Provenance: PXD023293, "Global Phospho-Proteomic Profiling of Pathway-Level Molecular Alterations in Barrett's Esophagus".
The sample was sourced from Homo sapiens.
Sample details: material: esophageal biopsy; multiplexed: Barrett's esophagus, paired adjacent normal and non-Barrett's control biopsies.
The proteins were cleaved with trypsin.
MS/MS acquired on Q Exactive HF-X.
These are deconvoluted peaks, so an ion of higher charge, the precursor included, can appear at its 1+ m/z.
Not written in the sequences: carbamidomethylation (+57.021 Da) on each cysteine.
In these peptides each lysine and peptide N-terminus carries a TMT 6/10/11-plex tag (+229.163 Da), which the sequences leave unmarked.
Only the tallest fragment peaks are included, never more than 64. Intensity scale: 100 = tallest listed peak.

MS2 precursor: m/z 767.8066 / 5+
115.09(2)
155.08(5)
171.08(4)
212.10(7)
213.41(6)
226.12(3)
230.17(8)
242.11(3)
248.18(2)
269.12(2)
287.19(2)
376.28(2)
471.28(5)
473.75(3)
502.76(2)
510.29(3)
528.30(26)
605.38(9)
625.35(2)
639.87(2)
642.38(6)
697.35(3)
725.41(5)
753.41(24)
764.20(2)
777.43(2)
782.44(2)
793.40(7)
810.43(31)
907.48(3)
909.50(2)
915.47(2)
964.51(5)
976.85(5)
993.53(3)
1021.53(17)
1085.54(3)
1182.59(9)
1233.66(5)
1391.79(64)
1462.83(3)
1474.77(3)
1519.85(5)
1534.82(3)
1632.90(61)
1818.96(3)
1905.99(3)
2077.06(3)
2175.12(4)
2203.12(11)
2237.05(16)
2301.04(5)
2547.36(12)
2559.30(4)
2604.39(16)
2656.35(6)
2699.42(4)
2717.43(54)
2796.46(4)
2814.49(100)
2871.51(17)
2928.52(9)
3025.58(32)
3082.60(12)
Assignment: GPSGPQGPGGPP(ox)GP(ox)KGNSGEP(ox)GAP(ox)GSKGDTGAK
P(correct): 65%
Competing matches: GPSGPQGPGGP(ox)P(ox)GPKGNSGEP(ox)GAP(ox)GSKGDTGAK 20%
Localization is not certain.
From protein: Collagen alpha-1(I) chain (COL1A1, P02452)
Fragment ions under the best match:
155.08 internal GP
171.08 internal P(ox)G
212.10 internal GPG
226.12 internal PQ
230.17 tag ion
242.11 internal PSG
269.12 internal GPGG
287.19 b1
376.28 y1
471.28 b3
510.29 b4-H2O
528.30 b4
605.38 y4
625.35 b5
639.87 y9++
642.38 internal P(ox)KGN
725.41 a6
753.41 b6
764.20 prec-H2O^5
777.43 y6
782.44 a7
793.40 b7-NH3
810.43 b7
907.48 b8
964.51 b9
976.85 y25+++
993.53 a10
1021.53 b10
1391.79 y10
1462.83 y11
1519.85 y12
1632.90 y13
1818.96 y15
1905.99 y16
2077.06 y18
2175.12 a20
2203.12 b20
2547.36 y20
2604.39 y21
2699.42 y22-H2O
2717.43 y22
2796.46 y23-H2O
2814.49 y23
2871.51 y24
2928.52 y25
3025.58 y26
3082.60 y27